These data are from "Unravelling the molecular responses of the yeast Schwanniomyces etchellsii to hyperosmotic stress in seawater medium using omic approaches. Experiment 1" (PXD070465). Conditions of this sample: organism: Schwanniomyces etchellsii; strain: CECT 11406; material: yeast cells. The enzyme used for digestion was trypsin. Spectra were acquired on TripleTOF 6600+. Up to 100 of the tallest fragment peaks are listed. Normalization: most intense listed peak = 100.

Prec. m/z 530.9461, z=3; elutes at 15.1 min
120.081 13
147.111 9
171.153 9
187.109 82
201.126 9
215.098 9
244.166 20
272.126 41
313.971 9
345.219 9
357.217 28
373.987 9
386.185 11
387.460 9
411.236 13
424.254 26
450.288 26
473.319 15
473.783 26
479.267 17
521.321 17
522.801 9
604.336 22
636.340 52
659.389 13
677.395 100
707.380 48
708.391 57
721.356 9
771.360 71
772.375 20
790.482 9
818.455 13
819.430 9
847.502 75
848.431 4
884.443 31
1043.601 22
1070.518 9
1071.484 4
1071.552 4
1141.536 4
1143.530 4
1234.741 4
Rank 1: VVREGDDIADAFKR [0.90]
Mods: none; Chemical formula: C68H111N21O23; Mass error: +0.2 ppm; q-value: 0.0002; Order not fixed by the main ion series: V1-D7, F12-R14
Marked peaks:
m/z 450.29: y3
m/z 521.32: y4
m/z 636.34: y5
m/z 707.38: y6
m/z 771.36: b7
m/z 386.19: b7++
m/z 884.44: b8
m/z 1070.52: b10
m/z 1141.54: b11
m/z 120.08: Imm-F